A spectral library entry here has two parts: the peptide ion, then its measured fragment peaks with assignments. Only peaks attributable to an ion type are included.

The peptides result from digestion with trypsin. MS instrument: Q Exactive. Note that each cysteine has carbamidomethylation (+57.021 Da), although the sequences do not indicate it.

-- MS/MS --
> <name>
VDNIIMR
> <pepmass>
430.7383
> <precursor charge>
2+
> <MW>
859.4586
m/z	height	ion
104.053	3	immonium M
112.087	6	immonium R-NH3
158.093	7	y1-NH3
175.119	69	y1
187.108	25	a2
200.139	29	internal NI-CO
215.103	28	b2
227.176	5	internal II
228.134	19	internal NI
230.078	26	internal DN
289.133	28	y2-NH3
329.144	9	b3
341.219	6	internal NII
343.161	21	internal DNI
402.215	15	y3-NH3
419.244	65	y3
532.330	22	y4
629.340	8	y5-NH3
646.375	93	y5
744.365	17	y6-NH3
761.397	100	y6
Conf.: very strong

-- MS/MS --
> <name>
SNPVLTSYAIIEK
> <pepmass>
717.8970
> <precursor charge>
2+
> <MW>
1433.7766
m/z	height	ion
102.055	9	immonium E
129.102	49	y1-H2O
130.086	20	y1-NH3
136.076	23	immonium Y
147.113	31	y1
185.056	18	b2-NH3
202.082	100	b2
258.145	22	y2-H2O
271.140	7	a3
276.155	18	y2
282.108	15	b3-NH3
299.137	32	b3
310.212	20	internal PVL
322.140	19	internal SYA
334.140	11	internal TSY-H2O
348.192	6	internal YAI
352.151	14	internal TSY
370.208	18	a4
381.176	16	b4-NH3
389.239	41	y3
398.203	15	b4
411.260	6	internal PVLT
423.187	43	internal TSYA
435.225	18	internal SYAI
502.322	27	y4
573.359	19	y5
736.422	12	y6
823.457	23	y7
924.506	54	y8
1037.584	44	y9
Conf.: very strong

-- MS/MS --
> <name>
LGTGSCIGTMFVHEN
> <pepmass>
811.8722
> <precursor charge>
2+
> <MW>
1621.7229
m/z	height	ion
104.053	6	immonium M
110.072	62	immonium H
120.081	8	immonium F
133.044	18	immonium C(cam)
141.066	6	internal GT-H2O
143.118	7	a2
159.077	20	internal GT
171.113	16	b2
198.088	10	internal GTG-H2O
216.098	5	internal GTG
237.135	16	internal VH
239.114	8	internal HE-CO
244.092	13	y2-H2O
248.071	8	internal SC
249.098	10	internal HE-H2O
262.103	5	y2
267.109	45	internal HE
272.160	8	b3
287.081	12	internal GSC-H2O
305.091	6	internal GSC
366.178	10	internal VHE
381.154	6	y3-H2O
382.136	10	y3-NH3
384.204	10	internal FVH
398.204	6	b5-H2O
399.163	100	y3
437.186	8	internal GTMF
498.233	17	y4
558.237	13	b6-H2O
645.305	26	y5
776.336	6	y6
916.400	6	y8-H2O
934.407	41	y8
1047.491	9	y9
Conf.: very strong

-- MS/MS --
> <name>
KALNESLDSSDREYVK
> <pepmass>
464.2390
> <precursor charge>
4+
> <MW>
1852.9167
m/z	height	ion
102.056	40	immonium E
129.103	100	y1-H2O
130.087	72	y1-NH3
136.076	67	immonium Y
147.113	72	y1
173.129	32	internal SL-CO
175.072	11	internal SS
183.113	10	b2-NH3
200.139	9	b2
201.124	11	internal SL
203.067	10	internal DS
228.134	5	internal LN
229.119	9	internal LD
244.093	5	internal NE
246.182	11	y2
295.212	5	b3-H2O
313.223	9	b3
410.240	25	b4-NH3
427.268	9	b4
539.284	12	b5-NH3
556.314	16	b5
983.472	32	y8
1080.493	6	y9-H2O
1098.500	50	y9
1211.580	8	y10
Conf.: very strong